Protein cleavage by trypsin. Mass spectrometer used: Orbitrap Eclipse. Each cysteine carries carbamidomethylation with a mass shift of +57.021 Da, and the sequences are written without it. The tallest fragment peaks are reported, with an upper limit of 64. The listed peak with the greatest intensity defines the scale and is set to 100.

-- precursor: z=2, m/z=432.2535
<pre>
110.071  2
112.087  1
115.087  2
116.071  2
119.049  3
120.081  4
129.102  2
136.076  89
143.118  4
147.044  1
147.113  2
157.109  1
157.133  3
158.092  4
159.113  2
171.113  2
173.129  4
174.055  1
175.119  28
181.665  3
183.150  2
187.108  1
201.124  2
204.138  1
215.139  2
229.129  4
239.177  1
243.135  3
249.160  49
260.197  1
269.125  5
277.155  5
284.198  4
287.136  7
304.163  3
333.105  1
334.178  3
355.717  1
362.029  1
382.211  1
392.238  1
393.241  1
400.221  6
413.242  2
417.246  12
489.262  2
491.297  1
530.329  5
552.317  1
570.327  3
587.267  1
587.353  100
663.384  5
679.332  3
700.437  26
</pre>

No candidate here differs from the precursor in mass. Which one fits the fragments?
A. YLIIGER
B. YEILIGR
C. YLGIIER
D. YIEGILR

It is C, YLGIIER. Matched fragment ions of the b and y series: 5 for A, 2 for B, 8 for C and 4 for D.

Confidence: confident
Marked peaks:
- y1, 175.119
- y2, 304.163
- y3, 417.246
- y4, 530.329
- y5, 587.353
- y6, 700.437
- b2, 277.155
- b3, 334.178
- y1-H2O, 157.109
- y1-NH3, 158.092
- y2-NH3, 287.136
- y3-NH3, 400.221
- y5-NH3, 570.327
- a2, 249.160
- internal LG-CO, 143.118
- internal LG, 171.113
- internal IE-CO, 215.139
- internal IE, 243.135
- internal LGI, 284.198
- internal GIIE, 413.242
- imm. R-NH3, 112.087
- imm. Y, 136.076